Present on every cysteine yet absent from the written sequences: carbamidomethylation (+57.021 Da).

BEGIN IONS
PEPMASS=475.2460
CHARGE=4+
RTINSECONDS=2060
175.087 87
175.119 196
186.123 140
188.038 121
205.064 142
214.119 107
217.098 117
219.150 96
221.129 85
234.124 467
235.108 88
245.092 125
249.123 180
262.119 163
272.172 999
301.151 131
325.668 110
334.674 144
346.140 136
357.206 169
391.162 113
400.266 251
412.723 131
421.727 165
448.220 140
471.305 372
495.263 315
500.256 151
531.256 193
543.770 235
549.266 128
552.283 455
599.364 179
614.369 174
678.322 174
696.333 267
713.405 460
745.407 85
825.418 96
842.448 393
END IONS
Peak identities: 175.119 y1+ | 186.123 b2+ | 214.119 int VN | 221.129 int FT-CO | 234.124 int NF-CO | 249.123 int FT | 262.119 int NF | 272.172 y2+ | 301.151 b3+ | 357.206 y6++ | 391.162 int NFE | 400.266 y3+ | 412.723 y7-H2O++ | 421.727 y7++ | 448.220 b4+ | 471.305 y4+ | 495.263 y8++ | 531.256 b5-H2O+ | 543.770 y9-NH3++ | 549.266 b5+ | 552.283 y9++ | 599.364 y5+ | 678.322 b6-H2O+ | 696.333 b6+ | 713.405 y6+ | 825.418 y7-NH3+ | 842.448 y7+
Possible peptides: {"GKDFTFVNFENQAKPR": 0.99}
Elemental formula: C86H128N24O25 | Calculated mass: 1896.9482 Da | Intensity explained: 81%

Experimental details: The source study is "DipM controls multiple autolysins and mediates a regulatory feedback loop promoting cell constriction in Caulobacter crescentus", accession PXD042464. Sample species: Caulobacter vibrioides. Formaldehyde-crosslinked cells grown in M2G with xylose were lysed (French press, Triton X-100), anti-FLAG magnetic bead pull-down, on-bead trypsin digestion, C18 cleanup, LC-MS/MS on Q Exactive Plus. The sample: strain: NA1000 derivative; material: cells; extract: anti-FLAG co-immunoprecipitation after formaldehyde crosslinking. Digested with trypsin. The fragmentation method was HCD, and the measurements were made on Q Exactive Plus.